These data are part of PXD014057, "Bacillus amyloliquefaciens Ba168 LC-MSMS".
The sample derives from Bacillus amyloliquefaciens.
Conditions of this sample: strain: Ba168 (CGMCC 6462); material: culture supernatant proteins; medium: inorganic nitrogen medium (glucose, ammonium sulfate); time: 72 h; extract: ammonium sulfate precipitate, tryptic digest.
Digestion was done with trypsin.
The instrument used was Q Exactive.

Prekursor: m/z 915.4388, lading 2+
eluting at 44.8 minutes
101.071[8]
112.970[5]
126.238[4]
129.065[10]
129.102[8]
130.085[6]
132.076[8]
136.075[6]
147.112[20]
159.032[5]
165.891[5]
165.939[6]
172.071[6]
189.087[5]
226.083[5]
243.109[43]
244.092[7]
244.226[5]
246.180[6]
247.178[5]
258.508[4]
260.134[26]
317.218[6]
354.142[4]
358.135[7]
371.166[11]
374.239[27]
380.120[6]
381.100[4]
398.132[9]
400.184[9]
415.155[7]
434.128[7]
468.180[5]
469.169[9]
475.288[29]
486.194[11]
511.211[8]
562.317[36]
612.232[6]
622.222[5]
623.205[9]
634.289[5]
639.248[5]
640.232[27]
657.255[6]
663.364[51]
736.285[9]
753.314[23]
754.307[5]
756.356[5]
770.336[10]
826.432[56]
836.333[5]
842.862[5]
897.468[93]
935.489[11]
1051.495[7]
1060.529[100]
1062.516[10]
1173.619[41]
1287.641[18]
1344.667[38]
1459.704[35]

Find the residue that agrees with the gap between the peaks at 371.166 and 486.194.
Difference 115.028, in line with aspartate (D) (residue mass 115.027).

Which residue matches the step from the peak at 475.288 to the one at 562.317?
Here the gap is 87.029, a match for serine (S) with its residue mass of 87.032.

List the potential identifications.
AGNQDGNLYAYTSTGAVK - 99%

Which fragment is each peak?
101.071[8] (a2)
112.970[5] (?)
126.238[4] (?)
129.065[10] (b2)
129.102[8] (y1-H2O)
130.085[6] (y1-NH3)
132.076[8] (?)
136.075[6] (immonium Y)
147.112[20] (y1)
159.032[5] (?)
165.891[5] (?)
165.939[6] (?)
172.071[6] (GN internal)
189.087[5] (TS internal)
226.083[5] (b3-NH3)
243.109[43] (b3)
244.092[7] (QD internal)
244.226[5] (?)
246.180[6] (y2)
247.178[5] (?)
258.508[4] (?)
260.134[26] (?)
317.218[6] (y3)
354.142[4] (b4-NH3)
358.135[7] (NQD internal)
371.166[11] (b4)
374.239[27] (y4)
380.120[6] (?)
381.100[4] (?)
398.132[9] (?)
400.184[9] (DGNL internal)
415.155[7] (GNQD internal)
434.128[7] (?)
468.180[5] (b5-H2O)
469.169[9] (b5-NH3)
475.288[29] (y5)
486.194[11] (b5)
511.211[8] (?)
562.317[36] (y6)
612.232[6] (?)
622.222[5] (?)
623.205[9] (?)
634.289[5] (?)
639.248[5] (b7-H2O)
640.232[27] (b7-NH3)
657.255[6] (b7)
663.364[51] (y7)
736.285[9] (?)
753.314[23] (b8-NH3)
754.307[5] (?)
756.356[5] (?)
770.336[10] (b8)
826.432[56] (y8)
836.333[5] (?)
842.862[5] (?)
897.468[93] (y9)
935.489[11] (?)
1051.495[7] (?)
1060.529[100] (y10)
1062.516[10] (?)
1173.619[41] (y11)
1287.641[18] (y12)
1344.667[38] (y13)
1459.704[35] (y14)

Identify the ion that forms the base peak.
The ion observed at m/z 1060.529 is y10. It represents the last 10 residues (YAYTSTGAVK), charge 1+.

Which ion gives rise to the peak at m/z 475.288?
m/z 475.288, ion y5, the last 5 residues (TGAVK), charge 1+.